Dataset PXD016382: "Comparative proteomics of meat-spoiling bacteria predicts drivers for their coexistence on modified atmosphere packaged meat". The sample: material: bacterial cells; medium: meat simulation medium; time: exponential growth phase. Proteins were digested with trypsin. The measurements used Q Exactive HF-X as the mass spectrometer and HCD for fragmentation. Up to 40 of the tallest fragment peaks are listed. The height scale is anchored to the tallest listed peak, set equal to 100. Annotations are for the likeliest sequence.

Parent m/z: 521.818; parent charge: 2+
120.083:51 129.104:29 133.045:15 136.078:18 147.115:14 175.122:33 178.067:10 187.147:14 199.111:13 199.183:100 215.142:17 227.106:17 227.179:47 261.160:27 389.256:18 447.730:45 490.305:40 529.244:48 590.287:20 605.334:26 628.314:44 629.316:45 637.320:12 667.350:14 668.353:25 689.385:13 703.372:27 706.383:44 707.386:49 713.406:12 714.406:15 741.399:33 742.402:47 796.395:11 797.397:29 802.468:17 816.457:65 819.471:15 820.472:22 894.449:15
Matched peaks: 199.183 a2, 816.457 y7, 227.179 b2, 129.104 y1-H2O, 703.372 y6, 590.287 y5, 147.115 y1
Peptide: IIIIDQAEK, 99%
Mods: none
Monoisotopic mass: 1041.6070 Da
Intensity explained: 26%
Backbone bonds with an ion: 4 of 8
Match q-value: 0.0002
Stretches of unproven order: D5-E8
Probably mixed in: ERNEVLLTDTTLR, charge 3, m/z 520.63; its peaks: 175.122 y1, 389.256 y3, 490.305 y4, 529.244 b4, 605.334 y5, 628.314 b5, 706.383 y6, 741.399 b6, 819.471 y7